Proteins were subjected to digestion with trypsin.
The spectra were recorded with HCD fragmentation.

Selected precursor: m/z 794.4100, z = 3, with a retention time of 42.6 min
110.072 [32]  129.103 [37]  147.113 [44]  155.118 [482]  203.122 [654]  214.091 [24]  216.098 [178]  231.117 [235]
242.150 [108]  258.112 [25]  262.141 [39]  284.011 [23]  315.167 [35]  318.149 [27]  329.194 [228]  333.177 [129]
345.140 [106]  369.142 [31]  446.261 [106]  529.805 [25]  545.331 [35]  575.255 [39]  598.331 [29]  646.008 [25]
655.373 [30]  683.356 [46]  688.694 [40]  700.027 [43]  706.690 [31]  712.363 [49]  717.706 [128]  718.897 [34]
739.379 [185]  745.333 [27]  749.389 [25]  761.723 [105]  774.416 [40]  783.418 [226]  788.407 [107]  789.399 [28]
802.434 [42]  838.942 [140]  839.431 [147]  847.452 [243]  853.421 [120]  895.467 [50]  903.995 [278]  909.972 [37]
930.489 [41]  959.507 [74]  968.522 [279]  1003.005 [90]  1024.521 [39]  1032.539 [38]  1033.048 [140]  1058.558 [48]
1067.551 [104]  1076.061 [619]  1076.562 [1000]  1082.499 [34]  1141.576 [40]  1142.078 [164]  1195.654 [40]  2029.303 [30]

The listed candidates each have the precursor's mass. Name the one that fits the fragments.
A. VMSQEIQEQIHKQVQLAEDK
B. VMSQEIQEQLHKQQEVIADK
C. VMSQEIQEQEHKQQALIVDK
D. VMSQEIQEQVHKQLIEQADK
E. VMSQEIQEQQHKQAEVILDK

Answer: B

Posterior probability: 99%
Fragment annotation: 1076.562 [y18^2 isotope], 203.122 [a2], 1076.061 [y18^2], 968.522 [y16^2], 903.995 [y15^2], 847.452 [y14^2], 231.117 [b2], 783.418 [y13^2], 216.098 [SQ internal], 838.942 [y14-NH3^2], 333.177 [y3], 717.706 [y18^3], 242.150 [IQ internal], 788.407 [p-H2O^3], 345.140 [SQE internal], 446.261 [y4], 1067.551 [y18-NH3^2], 959.507 [y16-H2O^2], 895.467 [y15-NH3^2], 147.113 [y1], 802.434 [y7], 930.489 [y8], 774.416 [y13-H2O^2], 688.694 [y17^3], 1195.654 [y10], 1141.576 [y19^2], 575.255 [b5], 262.141 [y2], 1032.539 [y17^2], 129.103 [y1-H2O], 545.331 [y5], 315.167 [y3-H2O], 718.897 [y12^2], 110.072 [immonium H], 598.331 [y10^2], 318.149 [b3], 529.805 [y9^2]